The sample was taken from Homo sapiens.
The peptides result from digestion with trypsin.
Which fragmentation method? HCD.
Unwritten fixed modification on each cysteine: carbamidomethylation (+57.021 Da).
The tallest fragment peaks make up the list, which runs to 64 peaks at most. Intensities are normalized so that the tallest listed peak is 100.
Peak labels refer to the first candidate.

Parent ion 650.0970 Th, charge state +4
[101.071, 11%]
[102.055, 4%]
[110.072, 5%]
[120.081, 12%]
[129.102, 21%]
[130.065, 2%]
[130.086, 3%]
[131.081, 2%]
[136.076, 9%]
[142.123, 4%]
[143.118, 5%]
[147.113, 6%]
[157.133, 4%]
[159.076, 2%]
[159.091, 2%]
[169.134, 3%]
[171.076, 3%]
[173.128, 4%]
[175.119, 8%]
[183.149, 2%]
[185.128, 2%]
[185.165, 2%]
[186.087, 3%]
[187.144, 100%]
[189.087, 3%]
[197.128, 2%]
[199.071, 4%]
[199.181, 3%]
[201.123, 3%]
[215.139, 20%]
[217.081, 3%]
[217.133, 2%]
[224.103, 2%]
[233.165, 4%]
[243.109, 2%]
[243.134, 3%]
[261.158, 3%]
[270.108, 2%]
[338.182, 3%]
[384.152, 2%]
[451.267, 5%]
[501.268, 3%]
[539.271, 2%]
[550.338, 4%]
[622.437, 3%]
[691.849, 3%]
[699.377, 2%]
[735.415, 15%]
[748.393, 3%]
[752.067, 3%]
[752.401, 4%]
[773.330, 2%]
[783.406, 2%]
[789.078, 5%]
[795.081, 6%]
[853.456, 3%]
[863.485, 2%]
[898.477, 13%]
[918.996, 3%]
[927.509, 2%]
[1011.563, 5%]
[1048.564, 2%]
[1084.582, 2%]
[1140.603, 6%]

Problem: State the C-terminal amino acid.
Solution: R, that is, arginine.

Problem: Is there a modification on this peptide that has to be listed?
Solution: No modification to report.

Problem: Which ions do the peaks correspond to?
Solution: 101.07 [imm. Q], 102.06 [imm. E], 131.08 [int(SA-CO)], 136.08 [imm. Y], 159.08 [int(SA)], 175.12 [y1], 186.09 [int(AN)], 187.14 [a2], 189.09 [int(ES-CO)], 197.13 [b2-H2O], 199.07 [int(ES-H2O)], 215.14 [b2], 217.08 [int(ES)], 243.11 [int(NQ)], 243.13 [int(IE)], 338.18 [y2], 451.27 [y3], 550.34 [y4], 699.38 [y17^3], 735.42 [y6], 752.07 [y19^3], 752.40 [y19^3 13C], 795.08 [y20^3], 863.49 [y14^2], 898.48 [y7], 919.00 [y15-NH3^2], 927.51 [y15^2], 1011.56 [y8], 1048.56 [y17^2], 1140.60 [y9]

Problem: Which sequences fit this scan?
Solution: TIESANQQTDKLKELYGQVLYR
Probability correct: 0.99

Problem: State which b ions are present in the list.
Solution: b2.

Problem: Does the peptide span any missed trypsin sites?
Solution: Missed cleavages: 2; C-terminal to K11 and K13.

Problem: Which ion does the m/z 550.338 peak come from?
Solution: Ion: y4. m/z: 550.338. Corresponds to the last 4 residues (VLYR), charge 1+.